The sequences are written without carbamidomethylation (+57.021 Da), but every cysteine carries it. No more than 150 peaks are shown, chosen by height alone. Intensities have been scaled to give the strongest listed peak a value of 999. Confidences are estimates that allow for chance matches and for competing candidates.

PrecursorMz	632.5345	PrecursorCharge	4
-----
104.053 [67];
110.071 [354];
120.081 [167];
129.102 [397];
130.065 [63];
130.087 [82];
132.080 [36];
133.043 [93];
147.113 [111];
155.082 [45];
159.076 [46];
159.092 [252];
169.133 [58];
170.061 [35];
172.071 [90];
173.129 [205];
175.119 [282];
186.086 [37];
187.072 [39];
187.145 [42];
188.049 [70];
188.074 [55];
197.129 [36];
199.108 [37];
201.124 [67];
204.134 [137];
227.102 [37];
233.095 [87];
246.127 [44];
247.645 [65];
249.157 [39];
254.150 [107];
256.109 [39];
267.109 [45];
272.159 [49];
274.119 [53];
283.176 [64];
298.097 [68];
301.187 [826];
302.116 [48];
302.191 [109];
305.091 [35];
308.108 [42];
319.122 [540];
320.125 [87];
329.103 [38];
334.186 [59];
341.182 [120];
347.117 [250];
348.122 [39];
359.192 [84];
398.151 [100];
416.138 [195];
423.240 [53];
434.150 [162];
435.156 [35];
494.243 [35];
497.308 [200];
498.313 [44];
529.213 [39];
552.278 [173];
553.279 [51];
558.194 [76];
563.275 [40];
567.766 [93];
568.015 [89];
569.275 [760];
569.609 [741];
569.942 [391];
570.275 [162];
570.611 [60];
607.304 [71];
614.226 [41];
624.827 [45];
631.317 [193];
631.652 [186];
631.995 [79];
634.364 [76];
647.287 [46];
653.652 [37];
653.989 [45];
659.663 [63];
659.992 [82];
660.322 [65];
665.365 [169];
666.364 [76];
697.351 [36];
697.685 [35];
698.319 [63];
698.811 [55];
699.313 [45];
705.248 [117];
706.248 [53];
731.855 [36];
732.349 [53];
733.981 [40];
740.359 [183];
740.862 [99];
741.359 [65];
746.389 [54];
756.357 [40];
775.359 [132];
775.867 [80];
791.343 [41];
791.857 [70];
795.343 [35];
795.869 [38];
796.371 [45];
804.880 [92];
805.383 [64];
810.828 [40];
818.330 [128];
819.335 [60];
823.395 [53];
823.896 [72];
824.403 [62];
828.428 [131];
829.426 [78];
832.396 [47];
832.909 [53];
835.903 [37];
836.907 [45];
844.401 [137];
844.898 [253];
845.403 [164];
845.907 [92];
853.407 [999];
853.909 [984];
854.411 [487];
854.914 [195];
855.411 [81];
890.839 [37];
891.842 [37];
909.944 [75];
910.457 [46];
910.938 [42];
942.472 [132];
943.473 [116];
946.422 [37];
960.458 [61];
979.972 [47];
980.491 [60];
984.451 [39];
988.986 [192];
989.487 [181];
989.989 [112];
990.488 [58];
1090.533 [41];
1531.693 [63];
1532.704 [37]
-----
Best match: MEHCFLKWDEDECIHPVPGK, 99%
Elemental formula: C111H163N29O33S3; Precursor mass error: -1.6 ppm; Intensity explained: 23%; Bonds covered: 13 of 19; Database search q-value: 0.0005; Protein match: Fibrillin-2 (Fbn2, Q61555); Position in protein: 993-1012; Taxon: Mus musculus; Observed mass: 2526.109 Da
Ion assignments:
* 104.053 = imm. M
* 110.071 = imm. H
* 120.081 = imm. F
* 129.102 = y1-18
* 130.087 = y1-17
* 133.043 = imm. C(cam)
* 147.113 = y1
* 159.092 = imm. W
* 204.134 = y2
* 233.095 = a2
* 249.157 = y5^2+
* 254.150 = int VPG
* 283.176 = y3-18
* 301.187 = y3
* 302.191 = y3 isotope
* 334.186 = int HPV
* 398.151 = b3
* 497.308 = y5
* 498.313 = y5 isotope
* 567.766 = y10-17^2+
* 634.364 = y6
* 698.319 = y12^2+
* 705.248 = b5
* 706.248 = b5 isotope
* 756.357 = y18^3+
* 791.343 = y13^2+
* 810.828 = b12^2+
* 818.330 = b6
* 819.335 = b6 isotope
* 890.839 = b13^2+
* 946.422 = b7

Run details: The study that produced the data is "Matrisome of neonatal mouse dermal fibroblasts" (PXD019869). The sample material stems from Mus musculus. Conditions of this sample: material: extracellular matrix deposited by neonatal dermal fibroblasts; genotype: wild type; extract: decellularized matrix, urea solubilized, deglycosylated, Lys-C/trypsin digest. The proteins were cleaved with trypsin. Mass spectrometer: LTQ Orbitrap Velos.